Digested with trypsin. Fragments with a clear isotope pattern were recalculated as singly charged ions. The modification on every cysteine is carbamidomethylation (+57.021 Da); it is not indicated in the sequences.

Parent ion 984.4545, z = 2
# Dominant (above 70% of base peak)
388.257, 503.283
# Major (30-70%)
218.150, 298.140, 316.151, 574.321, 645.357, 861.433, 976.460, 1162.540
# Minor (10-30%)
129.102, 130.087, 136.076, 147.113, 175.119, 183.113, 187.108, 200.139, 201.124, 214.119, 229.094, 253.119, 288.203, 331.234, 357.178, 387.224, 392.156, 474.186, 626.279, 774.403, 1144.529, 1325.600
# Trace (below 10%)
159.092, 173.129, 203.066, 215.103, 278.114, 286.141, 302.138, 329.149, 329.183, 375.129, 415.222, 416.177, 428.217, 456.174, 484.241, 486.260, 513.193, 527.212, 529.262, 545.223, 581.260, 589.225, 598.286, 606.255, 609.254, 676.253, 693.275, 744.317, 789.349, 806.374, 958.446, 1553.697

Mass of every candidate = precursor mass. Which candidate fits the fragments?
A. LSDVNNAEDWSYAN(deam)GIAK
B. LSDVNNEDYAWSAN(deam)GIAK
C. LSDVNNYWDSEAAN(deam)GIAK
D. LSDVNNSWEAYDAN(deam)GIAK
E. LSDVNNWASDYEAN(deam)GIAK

Option C: LSDVNNYWDSEAAN(deam)GIAK.

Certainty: 99%
Marked peaks:
503.28 → y5
388.26 → y4
316.15 → b3
1162.54 → y11
976.46 → y10
218.15 → y2
298.14 → b3-H2O
861.43 → y9
574.32 → y6
645.36 → y7
147.11 → y1
187.11 → internal DV-CO
129.10 → y1-H2O
392.16 → internal NNY
229.09 → internal NN
1325.60 → y12
387.22 → a4
136.08 → imm Y
626.28 → b6-NH3
201.12 → b2
183.11 → b2-H2O
130.09 → y1-NH3
200.14 → y2-H2O
1144.53 → y11-H2O
331.23 → y3
357.18 → internal AN(deam)GI
774.40 → y8
214.12 → internal VN
215.10 → internal DV
286.14 → internal N(deam)GI
159.09 → imm W
1553.70 → y14
789.35 → b7-NH3
173.13 → a2
415.22 → b4
529.26 → b5
958.45 → y10-H2O
416.18 → internal SDVN
203.07 → internal SD
806.37 → b7
278.11 → internal NY
486.26 → y5-NH3